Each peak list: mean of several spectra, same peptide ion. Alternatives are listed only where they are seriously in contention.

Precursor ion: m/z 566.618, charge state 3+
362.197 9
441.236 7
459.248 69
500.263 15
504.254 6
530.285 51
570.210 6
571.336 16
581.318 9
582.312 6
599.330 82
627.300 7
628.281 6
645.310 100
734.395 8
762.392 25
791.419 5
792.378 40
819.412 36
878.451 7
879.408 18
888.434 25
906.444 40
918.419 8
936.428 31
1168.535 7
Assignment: KLEEVYGSFDAPSQK - 99%
Modifications: none
Chemical formula: C76H116N18O26
Monoisotopic mass: 1696.8308 Da
Intensity explained: 98%
Residues the ladder does not order: K1-E4, S13-K15
Peaks accounted for: 362.197 [y3]; 441.236 [y4-H2O]; 459.248 [y4]; 500.263 [b4]; 530.285 [y5]; 571.336 [a5]; 581.318 [b5-H2O]; 582.312 [b5-H2O isotope]; 599.330 [b5]; 627.300 [y6-H2O]; 628.281 [y6-NH3]; 645.310 [y6]; 734.395 [a6]; 762.392 [b6]; 791.419 [a7]; 792.378 [y7]; 819.412 [b7]; 878.451 [a8]; 879.408 [y8]; 888.434 [b8-H2O]; 906.444 [b8]; 918.419 [y9-H2O]; 936.428 [y9]; 1168.535 [b10]

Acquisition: Sample from Zea mays. The data were collected using CID fragmentation.